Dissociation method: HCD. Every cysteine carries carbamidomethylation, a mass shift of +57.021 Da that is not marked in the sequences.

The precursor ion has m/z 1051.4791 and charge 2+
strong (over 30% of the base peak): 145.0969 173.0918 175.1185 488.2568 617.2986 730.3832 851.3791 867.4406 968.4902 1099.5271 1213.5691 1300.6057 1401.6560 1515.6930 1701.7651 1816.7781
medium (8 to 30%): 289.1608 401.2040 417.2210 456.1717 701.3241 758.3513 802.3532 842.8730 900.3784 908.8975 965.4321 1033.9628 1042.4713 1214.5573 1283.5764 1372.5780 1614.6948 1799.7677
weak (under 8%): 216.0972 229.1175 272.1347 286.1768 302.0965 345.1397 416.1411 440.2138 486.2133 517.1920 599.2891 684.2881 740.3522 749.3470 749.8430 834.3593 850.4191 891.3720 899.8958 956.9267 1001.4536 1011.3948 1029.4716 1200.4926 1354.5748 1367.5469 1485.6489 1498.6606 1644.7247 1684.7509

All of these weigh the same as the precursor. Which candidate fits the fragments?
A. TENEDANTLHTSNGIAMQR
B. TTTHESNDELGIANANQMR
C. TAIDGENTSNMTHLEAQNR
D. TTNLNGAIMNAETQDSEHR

C, sequence TAIDGENTSNMTHLEAQNR. Matched b and y ion counts: 3 for A, 2 for B, 28 for C and 1 for D.

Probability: 99%
Annotation:
mz,ion
145.0969,a2
173.0918,b2
175.1185,y1
216.0972,internal NT
229.1175,internal ID
272.1347,y2-17
286.1768,b3
289.1608,y2
302.0965,internal DGE
345.1397,internal ENT
401.2040,b4
416.1411,internal DGEN
417.2210,y3
440.2138,b5-18
488.2568,y4
599.2891,y5-18
617.2986,y5
684.2881,b7-17
701.3241,y12^2
730.3832,y6
749.3470,y13-18^2
749.8430,y13-17^2
758.3513,y13^2
802.3532,b8
834.3593,b16-18^2
842.8730,y15-17^2
850.4191,y7-17
851.3791,y15^2
867.4406,y7
899.8958,y16-18^2
900.3784,y16-17^2
908.8975,y16^2
956.9267,y17-17^2
965.4321,y17^2
968.4902,y8
1042.4713,precursor-18^2
1099.5271,y9
1213.5691,y10
1283.5764,y11-17
1300.6057,y11
1354.5748,b13-18
1372.5780,b13
1401.6560,y12
1485.6489,b14
1498.6606,y13-17
1515.6930,y13
1614.6948,b15
1644.7247,y14
1684.7509,y15-17
1701.7651,y15
1799.7677,y16-17
1816.7781,y16